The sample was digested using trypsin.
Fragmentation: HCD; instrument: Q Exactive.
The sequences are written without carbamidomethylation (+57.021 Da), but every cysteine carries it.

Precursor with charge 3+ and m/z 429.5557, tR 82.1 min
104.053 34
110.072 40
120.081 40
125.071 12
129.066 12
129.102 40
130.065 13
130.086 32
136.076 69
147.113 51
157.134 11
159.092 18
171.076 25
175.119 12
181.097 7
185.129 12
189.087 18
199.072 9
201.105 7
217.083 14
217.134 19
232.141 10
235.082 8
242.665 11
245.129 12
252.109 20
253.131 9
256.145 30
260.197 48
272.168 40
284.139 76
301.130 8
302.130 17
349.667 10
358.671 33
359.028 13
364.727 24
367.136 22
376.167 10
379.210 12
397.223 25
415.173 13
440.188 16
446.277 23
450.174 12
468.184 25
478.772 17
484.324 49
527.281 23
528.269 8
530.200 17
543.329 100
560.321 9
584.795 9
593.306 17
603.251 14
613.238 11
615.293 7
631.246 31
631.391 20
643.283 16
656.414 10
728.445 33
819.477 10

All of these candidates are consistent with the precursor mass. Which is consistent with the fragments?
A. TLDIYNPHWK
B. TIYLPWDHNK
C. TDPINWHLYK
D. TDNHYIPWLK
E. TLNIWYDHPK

Option: D; peptide: TDNHYIPWLK. Series b and y, matched ions: 2 for A, 2 for B, 4 for C, 12 for D and 2 for E.

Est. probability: 0.99
Labelled peaks:
y1 +K	147.113
y2 +L	260.197
y3 +W	446.277
y4 +P	543.329
y4++	272.168
y5 +I	656.414
y6 +Y	819.477
y7++ +H	478.772
y9++ +DN	593.306
b2 +TD	217.083
b4 +NH	468.184
b5 +Y	631.246
y1-H2O	129.102
y1-NH3	130.086
y8-NH3++	527.281
y9-NH3++	584.795
b2-H2O	199.072
b4-H2O	450.174
b5-H2O	613.238
a2	189.087
a4	440.188
a5	603.251
internal NH	252.109
internal PW-CO	256.145
internal PW	284.139
internal HY	301.130
internal DNH	367.136
internal IPW	397.223
internal NHY	415.173
internal DNHY	530.200
imm(H)	110.072
imm(Y)	136.076
imm(W)	159.092
Further peaks fit a co-eluting peptide: MPFPVIR [z=2] - y1 175.119, b3 376.167, y4 484.324, y5 631.391, y6 728.445